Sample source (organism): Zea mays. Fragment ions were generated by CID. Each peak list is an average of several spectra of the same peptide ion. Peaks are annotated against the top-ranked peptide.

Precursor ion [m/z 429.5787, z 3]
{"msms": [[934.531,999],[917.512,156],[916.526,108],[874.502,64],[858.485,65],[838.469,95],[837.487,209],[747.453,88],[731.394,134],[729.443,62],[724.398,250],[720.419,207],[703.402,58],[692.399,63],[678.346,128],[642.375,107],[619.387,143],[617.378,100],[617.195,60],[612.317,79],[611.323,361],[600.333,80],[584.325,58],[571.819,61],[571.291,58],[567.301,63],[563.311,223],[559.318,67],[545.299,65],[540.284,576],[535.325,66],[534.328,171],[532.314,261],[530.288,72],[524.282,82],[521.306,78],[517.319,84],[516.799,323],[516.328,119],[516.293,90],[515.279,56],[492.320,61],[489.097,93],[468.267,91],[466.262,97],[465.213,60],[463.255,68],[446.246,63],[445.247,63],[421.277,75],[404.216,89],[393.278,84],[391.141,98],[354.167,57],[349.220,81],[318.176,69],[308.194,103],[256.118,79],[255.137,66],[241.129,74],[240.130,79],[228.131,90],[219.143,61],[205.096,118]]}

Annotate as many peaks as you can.
540.284 y4 | 611.323 y5 | 724.398 y6 | 837.487 y7 | 934.531 y8 | 516.293 y9++ | 256.118 b3 | 563.311 b6 | 747.453 b8 | 916.526 y8-H2O | 917.512 y8-NH3 | 545.299 b6-H2O | 729.443 b8-H2O | 228.131 a3 | 535.325 a6 | 308.194 int. PPL | 421.277 int. PPLL | 492.320 int. PPLLA | 532.314 int. PLLAH | 612.317 y5 isotope

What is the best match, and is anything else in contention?
PASPPLLAHIDR
Confidence in the match: secure

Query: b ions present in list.
b3, b6 and b8.

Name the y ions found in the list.
y4, y5, y6, y7, y8 and y9.

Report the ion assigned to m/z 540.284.
It is y4 at m/z 540.284: the last 4 residues (HIDR), charge 1+.